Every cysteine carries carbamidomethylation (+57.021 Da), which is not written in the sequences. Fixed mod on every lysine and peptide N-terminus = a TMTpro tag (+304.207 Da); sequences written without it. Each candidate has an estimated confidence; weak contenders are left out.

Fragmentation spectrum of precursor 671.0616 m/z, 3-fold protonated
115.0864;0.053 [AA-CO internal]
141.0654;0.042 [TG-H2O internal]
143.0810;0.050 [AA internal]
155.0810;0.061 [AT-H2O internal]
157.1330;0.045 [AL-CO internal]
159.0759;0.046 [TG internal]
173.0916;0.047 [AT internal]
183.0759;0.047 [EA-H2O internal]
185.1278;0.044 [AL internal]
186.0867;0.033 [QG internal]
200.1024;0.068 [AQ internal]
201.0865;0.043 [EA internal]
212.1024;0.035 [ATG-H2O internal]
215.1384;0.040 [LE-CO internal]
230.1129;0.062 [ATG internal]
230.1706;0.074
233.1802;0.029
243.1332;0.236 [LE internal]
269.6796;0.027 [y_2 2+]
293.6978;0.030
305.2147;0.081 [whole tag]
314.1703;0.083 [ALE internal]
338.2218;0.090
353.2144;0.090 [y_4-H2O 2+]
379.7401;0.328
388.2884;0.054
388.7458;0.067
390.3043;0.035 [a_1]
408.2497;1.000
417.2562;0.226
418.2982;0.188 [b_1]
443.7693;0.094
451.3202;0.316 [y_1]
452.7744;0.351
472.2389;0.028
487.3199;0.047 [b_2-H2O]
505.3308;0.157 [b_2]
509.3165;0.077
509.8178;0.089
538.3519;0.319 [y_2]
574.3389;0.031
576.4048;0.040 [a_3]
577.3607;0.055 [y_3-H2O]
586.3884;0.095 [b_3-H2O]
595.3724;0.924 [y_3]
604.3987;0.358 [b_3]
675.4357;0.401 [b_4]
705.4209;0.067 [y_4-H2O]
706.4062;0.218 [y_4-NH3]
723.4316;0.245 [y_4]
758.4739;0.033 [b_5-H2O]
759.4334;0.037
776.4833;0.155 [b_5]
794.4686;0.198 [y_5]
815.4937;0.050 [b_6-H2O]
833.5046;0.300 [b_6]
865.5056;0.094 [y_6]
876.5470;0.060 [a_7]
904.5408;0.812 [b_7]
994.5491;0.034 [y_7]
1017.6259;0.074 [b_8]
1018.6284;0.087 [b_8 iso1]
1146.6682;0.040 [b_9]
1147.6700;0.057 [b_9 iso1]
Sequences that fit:
1. ISVATGALEAAQGSK | 0.99
Calculated monoisotopic mass: 2010.1607 Da; Share of listed intensity explained: 72%; Backbone bonds with an ion: 14 of 14; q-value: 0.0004; Source protein: Host cell factor 1 (HCFC1, P51610); Residues: 1149-1163; Protein's organism: Homo sapiens; Measured neutral mass: 2010.163 Da; Stretches of unproven order: none

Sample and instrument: Origin (species): Homo sapiens. Experimental condition: material: cells. Proteins were subjected to digestion with trypsin. Fragmentation | HCD.